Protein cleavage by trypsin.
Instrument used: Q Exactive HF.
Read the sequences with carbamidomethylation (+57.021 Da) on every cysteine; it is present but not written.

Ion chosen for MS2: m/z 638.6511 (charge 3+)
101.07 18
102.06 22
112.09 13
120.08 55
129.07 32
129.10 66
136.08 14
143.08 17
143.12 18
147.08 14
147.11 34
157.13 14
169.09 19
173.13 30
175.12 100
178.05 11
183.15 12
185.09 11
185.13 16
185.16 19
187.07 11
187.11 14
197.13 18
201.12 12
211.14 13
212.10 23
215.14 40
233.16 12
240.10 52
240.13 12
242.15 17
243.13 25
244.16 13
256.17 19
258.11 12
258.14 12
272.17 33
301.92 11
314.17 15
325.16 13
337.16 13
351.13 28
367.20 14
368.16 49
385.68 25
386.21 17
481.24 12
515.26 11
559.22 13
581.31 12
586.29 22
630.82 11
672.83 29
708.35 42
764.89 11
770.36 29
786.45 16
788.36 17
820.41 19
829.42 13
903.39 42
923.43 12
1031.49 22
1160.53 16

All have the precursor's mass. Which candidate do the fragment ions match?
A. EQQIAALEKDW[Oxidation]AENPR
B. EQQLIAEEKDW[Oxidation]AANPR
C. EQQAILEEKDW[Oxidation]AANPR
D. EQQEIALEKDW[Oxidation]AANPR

EQQIAALEKDW[Oxidation]AENPR, candidate A. b and y ions matched: 13 for A, 6 for B, 6 for C and 5 for D.

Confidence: 90%
Fragment assignments: 101.07 immonium Q, 102.06 a1, 112.09 immonium R-NH3, 143.08 int(AA), 157.13 int(IA-CO), 175.12 y1, 185.13 int(IA), 212.10 int(NP), 215.14 int(LE-CO), 240.10 b2-H2O, 240.13 int(EK-H2O), 242.15 int(QI), 243.13 int(LE), 256.17 int(IAA), 258.11 b2, 258.14 int(EK), 272.17 y2, 314.17 int(ALE), 368.16 b3-H2O, 385.68 y6-H2O++, 386.21 y3, 481.24 b4-H2O, 515.26 y4, 586.29 y5, 672.83 y11++, 708.35 y12++, 764.89 y13++, 770.36 y6-H2O, 788.36 y6, 820.41 y14-NH3++, 903.39 y7, 1031.49 y8, 1160.53 y9